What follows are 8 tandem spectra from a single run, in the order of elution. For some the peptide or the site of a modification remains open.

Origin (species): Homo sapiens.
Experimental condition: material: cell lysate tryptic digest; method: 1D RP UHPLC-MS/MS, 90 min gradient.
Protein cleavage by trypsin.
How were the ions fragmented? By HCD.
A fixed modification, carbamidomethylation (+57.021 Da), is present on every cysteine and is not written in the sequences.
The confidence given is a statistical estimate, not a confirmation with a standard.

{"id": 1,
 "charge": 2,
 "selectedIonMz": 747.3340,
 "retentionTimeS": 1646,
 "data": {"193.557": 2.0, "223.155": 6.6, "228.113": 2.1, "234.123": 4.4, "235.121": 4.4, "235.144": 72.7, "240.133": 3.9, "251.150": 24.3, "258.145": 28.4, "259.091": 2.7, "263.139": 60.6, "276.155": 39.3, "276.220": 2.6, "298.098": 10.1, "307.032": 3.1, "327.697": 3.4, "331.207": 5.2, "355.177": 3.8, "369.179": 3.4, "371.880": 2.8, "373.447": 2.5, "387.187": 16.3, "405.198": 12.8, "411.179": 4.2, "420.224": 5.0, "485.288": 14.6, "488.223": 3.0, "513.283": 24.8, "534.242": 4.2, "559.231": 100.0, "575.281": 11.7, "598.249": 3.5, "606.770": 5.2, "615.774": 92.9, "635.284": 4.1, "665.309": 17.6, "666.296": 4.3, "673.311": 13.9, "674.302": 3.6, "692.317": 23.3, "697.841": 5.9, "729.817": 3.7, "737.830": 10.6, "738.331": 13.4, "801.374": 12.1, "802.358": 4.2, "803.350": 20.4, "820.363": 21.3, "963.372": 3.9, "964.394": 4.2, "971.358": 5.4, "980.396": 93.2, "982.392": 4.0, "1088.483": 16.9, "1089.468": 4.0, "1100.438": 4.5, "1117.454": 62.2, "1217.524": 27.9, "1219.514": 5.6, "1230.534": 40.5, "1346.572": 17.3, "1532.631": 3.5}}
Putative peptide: YVLHCQGTEEEK at M+1, probability 90%
Modifications: only the fixed ones; Protein: Eukaryotic peptide chain release factor subunit 1 (ETF1, P62495); Location: 331-342; Order taken from the database: none
Peak identities: internal LH-CO at 223.16 | a(2) at 235.14 | internal LH at 251.15 | y(2)-H2O at 258.15 | internal EE at 259.09 | b(2) at 263.14 | y(2) at 276.16 | internal HC at 298.10 | y(3)-H2O at 387.19 | y(3) at 405.20 | internal LHC at 411.18 | a(4) at 485.29 | b(4) at 513.28 | y(4) at 534.24 | y(9) 2+ at 559.23 | y(10)-H2O 2+ at 606.77 | y(10) 2+ at 615.77 | y(5) at 635.28 | y(11) 2+ at 665.31 | b(5) at 673.31 | y(6)-H2O at 674.30 | y(6) at 692.32 | p-H2O 2+ at 737.83 | p-NH3 2+ at 738.33 | b(6) at 801.37 | y(7)-H2O at 802.36 | y(7)-NH3 at 803.35 | y(7) at 820.36 | y(8)-NH3 at 963.37 | y(8) at 980.40 | b(9) at 1088.48 | y(9)-NH3 at 1100.44 | y(9) at 1117.45 | b(10) at 1217.52 | y(10) at 1230.53 | b(11) at 1346.57

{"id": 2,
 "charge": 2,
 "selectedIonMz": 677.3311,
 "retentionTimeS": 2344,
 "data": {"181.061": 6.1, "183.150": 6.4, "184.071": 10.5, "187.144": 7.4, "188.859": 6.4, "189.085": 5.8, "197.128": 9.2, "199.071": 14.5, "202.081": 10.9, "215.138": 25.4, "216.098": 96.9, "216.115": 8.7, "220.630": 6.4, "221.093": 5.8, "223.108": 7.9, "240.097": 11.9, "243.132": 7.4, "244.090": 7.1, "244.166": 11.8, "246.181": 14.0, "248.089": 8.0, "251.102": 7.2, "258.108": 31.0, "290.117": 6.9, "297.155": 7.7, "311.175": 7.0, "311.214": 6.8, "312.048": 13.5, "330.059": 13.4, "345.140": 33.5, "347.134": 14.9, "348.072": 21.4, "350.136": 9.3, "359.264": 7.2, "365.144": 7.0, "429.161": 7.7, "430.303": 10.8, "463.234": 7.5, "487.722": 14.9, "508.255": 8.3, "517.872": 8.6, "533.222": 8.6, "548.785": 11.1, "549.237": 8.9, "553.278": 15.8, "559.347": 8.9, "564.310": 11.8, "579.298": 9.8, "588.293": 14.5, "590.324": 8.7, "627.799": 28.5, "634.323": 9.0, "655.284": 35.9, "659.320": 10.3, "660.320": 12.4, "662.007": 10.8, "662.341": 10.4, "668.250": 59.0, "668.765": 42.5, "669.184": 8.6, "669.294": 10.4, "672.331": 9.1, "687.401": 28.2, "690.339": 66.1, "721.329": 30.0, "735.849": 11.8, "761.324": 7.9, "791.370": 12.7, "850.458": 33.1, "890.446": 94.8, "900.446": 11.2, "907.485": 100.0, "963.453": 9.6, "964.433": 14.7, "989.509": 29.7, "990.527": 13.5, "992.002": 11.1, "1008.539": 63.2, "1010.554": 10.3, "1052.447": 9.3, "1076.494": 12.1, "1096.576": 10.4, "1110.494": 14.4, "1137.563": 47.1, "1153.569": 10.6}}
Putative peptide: TNETGYQEAIVK at M+1, probability 85%
Modifications: none; Protein: Calcium uptake protein 2, mitochondrial (MICU2, Q8IYU8); Location: 215-226; Order taken from the database: T1-N2, V11-K12
Peak identities: b(2)-NH3 at 199.07 | b(2) at 216.10 | y(2) at 246.18 | b(3) at 345.14 | y(3) at 359.26 | b(4)-NH3 at 429.16 | y(4) at 430.30 | y(5) at 559.35 | y(6) at 687.40 | y(7) at 850.46 | y(8)-NH3 at 890.45 | y(8) at 907.49 | y(9)-H2O at 990.53 | y(9) at 1008.54 | y(10) at 1137.56

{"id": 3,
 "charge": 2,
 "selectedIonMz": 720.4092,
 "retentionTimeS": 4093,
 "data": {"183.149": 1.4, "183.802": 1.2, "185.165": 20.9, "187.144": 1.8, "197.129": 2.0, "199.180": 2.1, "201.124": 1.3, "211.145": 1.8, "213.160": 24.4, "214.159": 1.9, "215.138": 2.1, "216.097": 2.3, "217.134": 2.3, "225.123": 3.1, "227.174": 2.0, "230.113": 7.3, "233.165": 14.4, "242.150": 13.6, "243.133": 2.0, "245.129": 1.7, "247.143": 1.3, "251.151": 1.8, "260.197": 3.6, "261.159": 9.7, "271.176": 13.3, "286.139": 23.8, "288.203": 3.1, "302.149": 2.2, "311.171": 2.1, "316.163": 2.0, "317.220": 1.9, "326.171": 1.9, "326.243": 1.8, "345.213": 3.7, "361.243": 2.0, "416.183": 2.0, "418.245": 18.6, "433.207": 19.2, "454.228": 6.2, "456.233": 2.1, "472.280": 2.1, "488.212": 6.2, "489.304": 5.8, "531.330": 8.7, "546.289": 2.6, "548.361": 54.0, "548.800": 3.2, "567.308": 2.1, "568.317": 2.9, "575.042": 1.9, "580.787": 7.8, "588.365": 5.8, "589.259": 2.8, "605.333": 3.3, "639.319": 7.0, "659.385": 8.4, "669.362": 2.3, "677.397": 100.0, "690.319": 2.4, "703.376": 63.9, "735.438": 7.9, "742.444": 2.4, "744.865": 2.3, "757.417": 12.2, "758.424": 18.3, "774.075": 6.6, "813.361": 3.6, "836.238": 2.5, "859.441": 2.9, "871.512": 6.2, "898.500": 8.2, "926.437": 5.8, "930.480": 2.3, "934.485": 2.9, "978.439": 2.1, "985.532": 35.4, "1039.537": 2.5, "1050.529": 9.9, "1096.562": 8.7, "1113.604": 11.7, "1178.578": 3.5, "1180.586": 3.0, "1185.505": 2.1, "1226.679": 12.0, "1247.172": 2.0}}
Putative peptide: LVIQSYFVQTLK at M+1, probability 90%
Modifications: none; Protein: Intraflagellar transport protein 25 homolog (IFT25, Q9Y547); Location: 62-73; Order taken from the database: L1-V2, L11-K12
Peak identities: a(2) at 185.17 | b(2) at 213.16 | y(2) at 260.20 | b(3) at 326.24 | y(3) at 361.24 | y(4)-NH3 at 472.28 | y(4) at 489.30 | y(5) at 588.37 | y(10)-NH3 2+ at 605.33 | y(6) at 735.44 | y(7) at 898.50 | y(8) at 985.53 | y(9)-NH3 at 1096.56 | y(10) at 1226.68

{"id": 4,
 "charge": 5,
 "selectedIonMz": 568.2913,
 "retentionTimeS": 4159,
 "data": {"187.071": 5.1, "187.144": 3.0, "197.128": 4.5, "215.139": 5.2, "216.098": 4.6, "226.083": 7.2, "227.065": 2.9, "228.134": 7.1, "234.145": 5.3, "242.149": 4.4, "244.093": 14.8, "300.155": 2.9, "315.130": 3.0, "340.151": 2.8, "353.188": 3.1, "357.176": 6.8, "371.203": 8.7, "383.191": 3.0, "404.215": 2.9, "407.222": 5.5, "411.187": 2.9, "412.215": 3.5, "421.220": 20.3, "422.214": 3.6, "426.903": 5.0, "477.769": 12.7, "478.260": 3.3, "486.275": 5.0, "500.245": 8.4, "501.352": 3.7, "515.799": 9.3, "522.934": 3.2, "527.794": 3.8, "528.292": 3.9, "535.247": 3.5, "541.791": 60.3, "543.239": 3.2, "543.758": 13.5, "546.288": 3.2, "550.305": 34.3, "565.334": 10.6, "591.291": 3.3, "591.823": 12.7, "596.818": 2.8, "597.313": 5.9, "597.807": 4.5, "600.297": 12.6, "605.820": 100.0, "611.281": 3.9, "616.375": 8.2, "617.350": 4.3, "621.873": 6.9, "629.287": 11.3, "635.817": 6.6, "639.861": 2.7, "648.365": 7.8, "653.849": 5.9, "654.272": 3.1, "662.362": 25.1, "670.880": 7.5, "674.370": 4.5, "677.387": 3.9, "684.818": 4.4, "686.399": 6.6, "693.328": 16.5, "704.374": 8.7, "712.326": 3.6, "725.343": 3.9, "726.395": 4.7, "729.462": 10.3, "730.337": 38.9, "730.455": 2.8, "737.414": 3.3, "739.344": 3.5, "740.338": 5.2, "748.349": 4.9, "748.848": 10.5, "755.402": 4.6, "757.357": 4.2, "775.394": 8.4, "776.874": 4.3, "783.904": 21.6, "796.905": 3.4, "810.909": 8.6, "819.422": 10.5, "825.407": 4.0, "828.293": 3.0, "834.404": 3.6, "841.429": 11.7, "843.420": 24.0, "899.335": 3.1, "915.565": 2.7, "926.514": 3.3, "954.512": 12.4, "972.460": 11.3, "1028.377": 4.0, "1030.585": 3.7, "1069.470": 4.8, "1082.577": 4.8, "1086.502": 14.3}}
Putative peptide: LREFASHLQQLQDALNELTEEHSK at M+1, probability 90%
Modifications: none; Protein: Nuclear mitotic apparatus protein 1 (NUMA1, Q14980); Location: 327-350; Order taken from the database: L1-S6, S23-K24
Peak identities: internal DA at 187.07 | internal LT-CO at 187.14 | internal LT-H2O at 197.13 | internal LT at 215.14 | internal QD-CO at 216.10 | internal LN at 228.13 | y(2) at 234.15 | internal LQ at 242.15 | internal QD at 244.09 | internal DAL at 300.16 | internal QDA at 315.13 | y(3)-H2O at 353.19 | internal LQD at 357.18 | y(3) at 371.20 | b(10) 3+ at 404.22 | b(7)-H2O 2+ at 412.22 | b(7) 2+ at 421.22 | y(7) 2+ at 422.21 | y(4) at 500.25 | b(13) 3+ at 522.93 | b(4)-H2O at 528.29 | y(9)-NH3 2+ at 535.25 | b(9) 2+ at 541.79 | y(9) 2+ at 543.76 | y(10)-H2O 2+ at 591.29 | b(10)-H2O 2+ at 596.82 | b(10)-NH3 2+ at 597.31 | y(10) 2+ at 600.30 | b(10) 2+ at 605.82 | y(5)-H2O at 611.28 | y(5) at 629.29 | y(11) 2+ at 635.82 | b(11)-NH3 2+ at 653.85 | b(11) 2+ at 662.36 | y(12)-NH3 2+ at 684.82 | y(12) 2+ at 693.33 | b(6) at 704.37 | y(6)-H2O at 712.33 | b(12) 2+ at 726.40 | y(6) at 730.34 | y(13)-H2O 2+ at 748.35 | y(13)-NH3 2+ at 748.85 | y(13) 2+ at 757.36 | b(13)-NH3 2+ at 775.39 | b(13) 2+ at 783.90 | b(14)-NH3 2+ at 810.91 | b(14) 2+ at 819.42 | y(7)-H2O at 825.41 | b(7) at 841.43 | y(7) at 843.42 | a(8) at 926.51 | b(8) at 954.51 | y(8) at 972.46 | y(9)-NH3 at 1069.47 | b(9) at 1082.58 | y(9) at 1086.50

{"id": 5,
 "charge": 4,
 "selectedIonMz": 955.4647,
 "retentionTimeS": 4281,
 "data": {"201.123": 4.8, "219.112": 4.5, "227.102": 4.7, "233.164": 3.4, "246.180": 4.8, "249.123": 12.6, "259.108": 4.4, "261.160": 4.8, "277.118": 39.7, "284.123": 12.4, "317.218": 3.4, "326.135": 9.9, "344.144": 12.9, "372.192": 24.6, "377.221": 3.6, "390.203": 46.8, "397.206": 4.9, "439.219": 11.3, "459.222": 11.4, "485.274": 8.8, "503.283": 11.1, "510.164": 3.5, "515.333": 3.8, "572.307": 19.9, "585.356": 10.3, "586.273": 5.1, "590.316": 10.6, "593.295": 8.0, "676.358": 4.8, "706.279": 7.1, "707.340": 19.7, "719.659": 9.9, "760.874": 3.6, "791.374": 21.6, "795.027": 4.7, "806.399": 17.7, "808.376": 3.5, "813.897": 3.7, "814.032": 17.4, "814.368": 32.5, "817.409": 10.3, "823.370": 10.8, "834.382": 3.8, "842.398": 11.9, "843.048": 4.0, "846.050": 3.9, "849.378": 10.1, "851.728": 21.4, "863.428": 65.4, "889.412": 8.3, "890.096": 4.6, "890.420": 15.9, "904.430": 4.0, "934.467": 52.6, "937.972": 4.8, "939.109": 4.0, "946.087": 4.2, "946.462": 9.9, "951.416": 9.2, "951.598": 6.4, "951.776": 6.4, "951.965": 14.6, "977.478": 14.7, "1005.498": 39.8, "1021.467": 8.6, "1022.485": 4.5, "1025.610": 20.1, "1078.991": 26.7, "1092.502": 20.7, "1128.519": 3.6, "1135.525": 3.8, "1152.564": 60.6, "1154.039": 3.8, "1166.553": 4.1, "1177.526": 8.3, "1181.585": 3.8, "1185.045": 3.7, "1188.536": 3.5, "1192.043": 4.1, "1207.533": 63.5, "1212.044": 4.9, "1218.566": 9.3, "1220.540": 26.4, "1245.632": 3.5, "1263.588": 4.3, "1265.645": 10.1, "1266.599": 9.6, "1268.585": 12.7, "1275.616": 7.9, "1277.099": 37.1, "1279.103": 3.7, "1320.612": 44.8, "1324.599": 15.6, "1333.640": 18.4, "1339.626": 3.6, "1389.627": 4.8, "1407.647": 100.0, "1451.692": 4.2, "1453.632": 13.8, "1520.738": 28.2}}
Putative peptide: SPNCQGLMHLQGKPVCSFDPEGLIFAAGVNSEMVK at M+1, probability 90%
Modifications: only the fixed ones; Protein: WD repeat-containing protein 82 (WDR82, Q6UXN9); Location: 138-172; Order taken from the database: S1-M8, H9-K13, V15-C16, S17-F18, P20-E21, S31-E32, V34-K35
Peak identities: y(2) at 246.18 | internal PEG at 284.12 | y(3) at 377.22 | internal PEGL at 397.21 | y(9)-NH3 2+ at 459.22 | internal CSFD at 510.16 | y(5) at 593.30 | y(6) at 707.34 | b(19) 3+ at 719.66 | b(21) 3+ at 795.03 | y(7) at 806.40 | b(22) 3+ at 814.03 | b(22) 3+ isotope at 814.37 | b(23) 3+ at 851.73 | y(8) at 863.43 | b(24) 3+ at 889.41 | b(16) 2+ at 904.43 | y(9) at 934.47 | y(27) 3+ at 977.48 | y(10) at 1005.50 | b(18) 2+ at 1021.47 | b(19) 2+ at 1078.99 | y(21) 2+ at 1135.53 | y(11) at 1152.56 | b(21) 2+ at 1192.04 | b(22)-NH3 2+ at 1212.04 | b(22) 2+ at 1220.54 | y(12) at 1265.65 | b(23)-NH3 2+ at 1268.59 | b(23) 2+ at 1277.10 | b(24)-H2O 2+ at 1324.60 | b(24) 2+ at 1333.64 | b(13) at 1451.69

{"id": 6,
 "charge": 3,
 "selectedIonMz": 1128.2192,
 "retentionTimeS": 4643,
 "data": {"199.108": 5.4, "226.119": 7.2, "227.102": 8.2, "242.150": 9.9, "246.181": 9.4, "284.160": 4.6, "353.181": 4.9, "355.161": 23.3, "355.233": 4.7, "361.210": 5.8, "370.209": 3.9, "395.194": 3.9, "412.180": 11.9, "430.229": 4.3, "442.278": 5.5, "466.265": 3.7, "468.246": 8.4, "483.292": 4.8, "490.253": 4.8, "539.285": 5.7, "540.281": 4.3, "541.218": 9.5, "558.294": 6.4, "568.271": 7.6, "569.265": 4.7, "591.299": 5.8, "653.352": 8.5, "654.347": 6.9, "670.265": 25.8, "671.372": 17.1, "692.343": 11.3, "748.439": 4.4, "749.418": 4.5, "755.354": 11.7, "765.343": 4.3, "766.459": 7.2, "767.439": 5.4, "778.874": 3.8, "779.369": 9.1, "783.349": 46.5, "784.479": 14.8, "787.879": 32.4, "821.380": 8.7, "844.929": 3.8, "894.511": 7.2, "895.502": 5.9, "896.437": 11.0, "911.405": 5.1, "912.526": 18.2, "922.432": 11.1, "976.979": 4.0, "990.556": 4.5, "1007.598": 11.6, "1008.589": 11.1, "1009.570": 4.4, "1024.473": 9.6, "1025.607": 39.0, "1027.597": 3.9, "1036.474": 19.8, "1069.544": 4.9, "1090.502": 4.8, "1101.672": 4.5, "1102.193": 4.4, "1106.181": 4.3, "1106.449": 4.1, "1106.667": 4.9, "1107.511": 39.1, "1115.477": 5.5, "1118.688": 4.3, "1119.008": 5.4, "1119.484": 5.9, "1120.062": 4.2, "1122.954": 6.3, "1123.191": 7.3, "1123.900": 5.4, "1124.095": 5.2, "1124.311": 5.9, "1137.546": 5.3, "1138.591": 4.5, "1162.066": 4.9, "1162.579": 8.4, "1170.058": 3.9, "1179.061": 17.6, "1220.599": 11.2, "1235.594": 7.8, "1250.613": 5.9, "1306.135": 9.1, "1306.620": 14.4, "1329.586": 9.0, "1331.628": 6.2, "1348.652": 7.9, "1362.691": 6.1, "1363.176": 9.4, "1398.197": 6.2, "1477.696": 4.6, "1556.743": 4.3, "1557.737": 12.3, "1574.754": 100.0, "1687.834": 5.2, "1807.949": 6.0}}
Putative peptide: STLQQLLQLPQGEEEIPEQIANTETTEDVK at M+1, probability 90%
Modifications: none; Protein: Condensin complex subunit 1 (NCAPD2, Q15021); Location: 488-517; Order taken from the database: S1-Q4, L7-Q8, P10-E15, V29-K30
Peak identities: internal PE-CO at 199.11 | internal PQ at 226.12 | internal PE at 227.10 | internal LQ at 242.15 | y(2) at 246.18 | b(3)-H2O at 284.16 | internal PEQ at 355.16 | internal QLL at 355.23 | y(3) at 361.21 | internal LQQ at 370.21 | internal PQGE at 412.18 | b(4) at 430.23 | internal IPEQ at 468.25 | internal LQQL at 483.29 | y(4) at 490.25 | internal PEQIA at 539.29 | b(5)-H2O at 540.28 | b(5) at 558.29 | y(5) at 591.30 | b(6)-H2O at 653.35 | b(6)-NH3 at 654.35 | internal PQGEEE at 670.27 | b(6) at 671.37 | y(6) at 692.34 | b(7)-H2O at 766.46 | b(7)-NH3 at 767.44 | y(14)-H2O 2+ at 778.87 | y(14)-NH3 2+ at 779.37 | y(14) 2+ at 787.88 | y(7) at 821.38 | b(8)-H2O at 894.51 | b(8)-NH3 at 895.50 | b(8) at 912.53 | y(8) at 922.43 | b(9)-H2O at 1007.60 | b(9)-NH3 at 1008.59 | b(9) at 1025.61 | y(9) at 1036.47 | y(10)-NH3 at 1090.50 | y(10) at 1107.51 | y(21)-H2O 2+ at 1170.06 | y(21) 2+ at 1179.06 | y(11) at 1220.60 | y(22) 2+ at 1235.59 | y(12)-NH3 at 1331.63 | y(12) at 1348.65 | y(13) at 1477.70 | y(14)-H2O at 1556.74 | y(14)-NH3 at 1557.74 | y(14) at 1574.75 | y(15) at 1687.83 | b(16) at 1807.95

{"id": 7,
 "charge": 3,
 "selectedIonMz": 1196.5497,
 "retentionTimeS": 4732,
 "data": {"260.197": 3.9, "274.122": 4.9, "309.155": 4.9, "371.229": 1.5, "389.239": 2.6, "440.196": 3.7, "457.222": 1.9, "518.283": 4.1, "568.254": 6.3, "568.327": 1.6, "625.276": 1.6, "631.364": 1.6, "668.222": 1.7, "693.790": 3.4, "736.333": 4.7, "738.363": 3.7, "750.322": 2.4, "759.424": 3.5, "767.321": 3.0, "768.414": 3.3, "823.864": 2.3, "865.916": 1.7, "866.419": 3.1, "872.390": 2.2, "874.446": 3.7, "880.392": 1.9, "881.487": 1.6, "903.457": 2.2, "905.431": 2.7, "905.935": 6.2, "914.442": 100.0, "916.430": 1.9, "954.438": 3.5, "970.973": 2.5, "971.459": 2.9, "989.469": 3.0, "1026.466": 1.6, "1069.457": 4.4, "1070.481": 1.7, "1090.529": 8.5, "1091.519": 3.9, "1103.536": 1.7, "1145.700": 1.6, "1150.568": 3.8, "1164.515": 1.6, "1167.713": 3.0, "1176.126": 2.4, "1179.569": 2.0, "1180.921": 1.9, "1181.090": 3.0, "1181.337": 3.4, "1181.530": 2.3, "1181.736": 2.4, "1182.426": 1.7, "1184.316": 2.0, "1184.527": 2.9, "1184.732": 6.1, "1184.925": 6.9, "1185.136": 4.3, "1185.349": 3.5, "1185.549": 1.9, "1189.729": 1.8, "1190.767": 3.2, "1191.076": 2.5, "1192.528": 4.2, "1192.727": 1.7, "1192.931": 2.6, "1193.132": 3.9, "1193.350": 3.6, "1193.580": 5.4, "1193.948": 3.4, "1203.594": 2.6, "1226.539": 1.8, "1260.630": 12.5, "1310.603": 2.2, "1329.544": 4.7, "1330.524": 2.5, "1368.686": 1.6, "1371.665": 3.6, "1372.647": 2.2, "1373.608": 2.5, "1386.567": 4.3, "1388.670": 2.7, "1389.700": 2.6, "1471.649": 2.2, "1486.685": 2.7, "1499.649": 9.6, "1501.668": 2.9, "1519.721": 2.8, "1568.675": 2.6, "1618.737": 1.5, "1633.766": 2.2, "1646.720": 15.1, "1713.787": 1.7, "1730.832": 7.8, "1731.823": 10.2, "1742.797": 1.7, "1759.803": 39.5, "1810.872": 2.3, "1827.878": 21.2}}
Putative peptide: LCSEMEELAEHGIFLPPNMQGLTDDQIEELK at M+1, probability 90%
Modifications: only the fixed ones; Protein: Cilia- and flagella-associated protein 298 (CFAP298, P57076); Location: 44-74; Order taken from the database: L1-C2, S3-H11, L30-K31
Peak identities: y(2) at 260.20 | b(2) at 274.12 | internal PPN at 309.16 | y(3)-H2O at 371.23 | y(3) at 389.24 | internal PPNM at 440.20 | y(4) at 518.28 | internal PPNMQ at 568.25 | internal PPNMQG at 625.28 | y(5) at 631.36 | b(12) 2+ at 693.79 | b(13) 2+ at 750.32 | y(6) at 759.42 | b(14) 2+ at 823.86 | y(15) 2+ at 865.92 | y(15) 2+ isotope at 866.42 | y(7) at 874.45 | b(15) 2+ at 880.39 | y(16)-H2O 2+ at 905.43 | y(16)-NH3 2+ at 905.94 | y(16) 2+ at 914.44 | y(17) 2+ at 970.97 | y(8)-H2O at 971.46 | y(8) at 989.47 | y(9) at 1090.53 | b(21) 2+ at 1192.53 | y(10) at 1203.59 | y(11) at 1260.63 | b(11) at 1329.54 | y(12)-NH3 at 1371.67 | b(12) at 1386.57 | y(12) at 1388.67 | a(13) at 1471.65 | b(13) at 1499.65 | y(13) at 1519.72 | y(14) at 1633.77 | b(14) at 1646.72 | y(15)-NH3 at 1713.79 | y(15) at 1730.83 | y(15) isotope at 1731.82 | b(15) at 1759.80 | y(16)-NH3 at 1810.87 | y(16) at 1827.88

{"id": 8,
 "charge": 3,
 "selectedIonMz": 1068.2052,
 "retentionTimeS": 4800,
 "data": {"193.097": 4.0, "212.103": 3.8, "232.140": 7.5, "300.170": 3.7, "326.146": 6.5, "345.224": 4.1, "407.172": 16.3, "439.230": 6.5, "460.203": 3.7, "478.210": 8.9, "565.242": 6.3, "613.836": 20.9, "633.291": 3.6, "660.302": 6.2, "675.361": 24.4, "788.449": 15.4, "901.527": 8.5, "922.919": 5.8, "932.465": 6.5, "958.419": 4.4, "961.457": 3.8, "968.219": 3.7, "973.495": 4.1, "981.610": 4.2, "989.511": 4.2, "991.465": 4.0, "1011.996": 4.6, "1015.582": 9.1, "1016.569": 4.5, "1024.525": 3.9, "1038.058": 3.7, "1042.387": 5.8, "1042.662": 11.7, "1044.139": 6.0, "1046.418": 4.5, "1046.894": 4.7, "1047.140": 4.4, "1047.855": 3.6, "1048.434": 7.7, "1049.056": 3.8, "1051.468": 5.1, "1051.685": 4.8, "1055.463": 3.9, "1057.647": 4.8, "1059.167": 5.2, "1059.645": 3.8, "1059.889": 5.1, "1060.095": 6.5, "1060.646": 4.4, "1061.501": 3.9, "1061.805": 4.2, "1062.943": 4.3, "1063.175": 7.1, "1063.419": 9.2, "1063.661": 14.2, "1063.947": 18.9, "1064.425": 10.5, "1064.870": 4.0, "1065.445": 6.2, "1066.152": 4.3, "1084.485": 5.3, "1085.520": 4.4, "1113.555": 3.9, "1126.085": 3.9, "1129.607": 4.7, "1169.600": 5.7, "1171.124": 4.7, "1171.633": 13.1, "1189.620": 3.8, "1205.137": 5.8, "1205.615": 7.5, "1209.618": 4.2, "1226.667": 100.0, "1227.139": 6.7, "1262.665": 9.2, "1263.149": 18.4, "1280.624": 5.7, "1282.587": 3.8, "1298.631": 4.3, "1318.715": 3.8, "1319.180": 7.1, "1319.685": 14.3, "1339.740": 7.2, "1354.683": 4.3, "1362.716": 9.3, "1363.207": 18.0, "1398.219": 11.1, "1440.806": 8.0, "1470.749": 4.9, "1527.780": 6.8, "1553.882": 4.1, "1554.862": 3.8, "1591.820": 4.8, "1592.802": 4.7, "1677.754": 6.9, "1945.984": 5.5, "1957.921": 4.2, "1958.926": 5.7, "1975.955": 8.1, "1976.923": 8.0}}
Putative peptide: GYWASLDASTQTTHELTIPNNLIGCIIGR at M+1, probability 80%; alternatively GYWASLDASTQ[Deamidated]TTHELTIPNNLIGCIIGR, probability 10%
Protein: Poly(rC)-binding protein 1 (PCBP1, Q15365); Location: 269-297
Peak identities (top candidate): a(2) at 193.10 | internal PN at 212.10 | y(2) at 232.14 | internal PNN at 326.15 | y(3) at 345.22 | b(3) at 407.17 | internal IPNN at 439.23 | b(4)-H2O at 460.20 | b(4) at 478.21 | b(5) at 565.24 | y(11) 2+ at 613.84 | b(6)-H2O at 660.30 | y(6) at 675.36 | y(7) at 788.45 | y(8) at 901.53 | b(17)-H2O 2+ at 922.92 | y(9) at 1015.58 | b(20)-NH3 2+ at 1085.52 | y(20) 2+ at 1126.09 | y(10) at 1129.61 | y(21) 2+ at 1169.60 | y(22) 2+ at 1205.14 | y(11)-NH3 at 1209.62 | y(11) at 1226.67 | y(23) 2+ at 1262.67 | y(24) 2+ at 1319.18 | y(24) 2+ isotope at 1319.69 | y(12) at 1339.74 | y(25) 2+ at 1362.72 | y(25) 2+ isotope at 1363.21 | y(26) 2+ at 1398.22 | y(13) at 1440.81 | y(14) at 1553.88 | b(18)-H2O at 1957.92 | b(18)-NH3 at 1958.93 | b(18) at 1975.96